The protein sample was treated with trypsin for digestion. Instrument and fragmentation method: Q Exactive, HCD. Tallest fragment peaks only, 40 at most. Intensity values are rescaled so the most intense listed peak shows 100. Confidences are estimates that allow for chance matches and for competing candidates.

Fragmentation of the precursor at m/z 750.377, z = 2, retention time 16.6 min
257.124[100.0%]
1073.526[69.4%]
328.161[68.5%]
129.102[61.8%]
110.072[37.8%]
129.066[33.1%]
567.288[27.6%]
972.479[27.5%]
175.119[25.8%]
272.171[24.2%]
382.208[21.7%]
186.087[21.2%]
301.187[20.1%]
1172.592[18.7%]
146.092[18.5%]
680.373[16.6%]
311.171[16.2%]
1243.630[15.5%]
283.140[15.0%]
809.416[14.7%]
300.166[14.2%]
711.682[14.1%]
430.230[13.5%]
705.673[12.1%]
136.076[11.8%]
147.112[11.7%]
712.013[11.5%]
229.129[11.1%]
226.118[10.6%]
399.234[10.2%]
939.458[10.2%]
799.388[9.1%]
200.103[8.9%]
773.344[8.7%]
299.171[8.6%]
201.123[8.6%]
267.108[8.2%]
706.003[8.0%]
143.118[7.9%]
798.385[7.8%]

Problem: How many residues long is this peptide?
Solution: Residues: 14.

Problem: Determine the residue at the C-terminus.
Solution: Lysine, symbol K.

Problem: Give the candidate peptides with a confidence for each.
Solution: AGQAVTYEIHEGPK
Confidence in the match: almost certain

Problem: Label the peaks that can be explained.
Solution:
b3 257.124
y9 1073.526
b4 328.161
y1-H2O 129.102
immonium H 110.072
b2 129.066
y5 567.288
y8 972.479
int. GQ 186.087
y3 301.187
y10 1172.592
y6 680.373
y11 1243.630
y7 809.416
a4 300.166
y4 430.230
immonium Y 136.076
y1 147.112
a3 229.129
int. QA 200.103
int. QAV 299.171
int. VT 201.123
int. HE 267.108

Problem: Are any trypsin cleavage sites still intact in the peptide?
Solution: No site was missed.